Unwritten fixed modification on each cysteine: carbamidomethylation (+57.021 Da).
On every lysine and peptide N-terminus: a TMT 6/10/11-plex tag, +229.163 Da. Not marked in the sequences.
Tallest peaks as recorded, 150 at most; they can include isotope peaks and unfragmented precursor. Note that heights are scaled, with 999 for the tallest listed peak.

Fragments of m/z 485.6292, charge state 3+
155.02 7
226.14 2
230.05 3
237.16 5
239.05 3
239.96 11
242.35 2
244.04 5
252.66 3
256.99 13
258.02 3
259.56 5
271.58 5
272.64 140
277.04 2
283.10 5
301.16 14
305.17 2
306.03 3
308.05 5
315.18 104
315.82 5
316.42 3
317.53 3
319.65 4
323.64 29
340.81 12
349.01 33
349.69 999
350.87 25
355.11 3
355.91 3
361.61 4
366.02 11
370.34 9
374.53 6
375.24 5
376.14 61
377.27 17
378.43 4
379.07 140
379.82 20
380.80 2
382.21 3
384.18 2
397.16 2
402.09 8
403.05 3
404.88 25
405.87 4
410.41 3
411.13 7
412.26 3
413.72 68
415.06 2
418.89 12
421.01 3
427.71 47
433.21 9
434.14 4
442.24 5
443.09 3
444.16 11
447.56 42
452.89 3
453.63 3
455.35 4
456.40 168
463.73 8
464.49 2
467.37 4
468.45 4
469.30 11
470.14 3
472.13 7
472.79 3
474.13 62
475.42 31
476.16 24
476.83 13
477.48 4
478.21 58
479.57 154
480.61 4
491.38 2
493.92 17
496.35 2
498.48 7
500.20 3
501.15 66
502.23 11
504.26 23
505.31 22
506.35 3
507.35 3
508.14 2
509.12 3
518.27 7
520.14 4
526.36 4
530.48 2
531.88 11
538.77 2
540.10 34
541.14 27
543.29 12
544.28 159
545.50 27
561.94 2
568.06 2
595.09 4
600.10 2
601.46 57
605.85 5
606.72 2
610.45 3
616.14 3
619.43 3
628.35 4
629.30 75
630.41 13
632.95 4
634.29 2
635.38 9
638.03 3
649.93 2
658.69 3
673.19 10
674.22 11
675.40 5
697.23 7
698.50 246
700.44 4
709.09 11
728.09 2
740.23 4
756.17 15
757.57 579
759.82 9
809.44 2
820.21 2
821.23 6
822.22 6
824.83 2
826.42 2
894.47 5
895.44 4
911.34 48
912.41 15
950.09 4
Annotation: y1 +K (376.14), y3 +PA (544.28), y3²⁺ (272.64), y4 +G (601.46), y5 +P (698.50), y5²⁺ (349.69), y6²⁺ +Q (413.72), b3 +ATV (501.15), b4 +Q (629.30), b4²⁺ (315.18), b5 +Q (757.57), b5²⁺ (379.07), b6²⁺ +P (427.71), b7 +G (911.34), b7²⁺ (456.40), p-H2O³⁺ (479.57), y1+i (377.27), b3+i (502.23), b4+i (630.41), b7+i (912.41)
Best candidate: ATVQQPGPAK
Assignment confidence: 0.99
Modifications: only the fixed ones
Chemical formula: C59[13C]8H113N15[15N]2O18
Cleavages seen: 6 of 9
Source protein: Protein piccolo (Pclo, Q9QYX7)
Protein positions: 279-288
Neutral mass: 1453.866 Da

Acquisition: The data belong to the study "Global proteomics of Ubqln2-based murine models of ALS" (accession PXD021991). Organisms in this study: Homo sapiens and Mus musculus. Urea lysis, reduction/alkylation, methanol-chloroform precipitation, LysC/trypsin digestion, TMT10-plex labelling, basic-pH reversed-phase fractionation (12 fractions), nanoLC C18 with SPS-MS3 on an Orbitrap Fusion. Sample conditions: material: hippocampus; tmt channels: Ubqln2 knockout and wild type littermates mixed; method: TMT10-plex SPS-MS3, Orbitrap Fusion; fraction: 6. Protease for the digest: trypsin. For these spectra the fragmentation method was CID. MS2 resolution: low (0.5 m/z tolerance).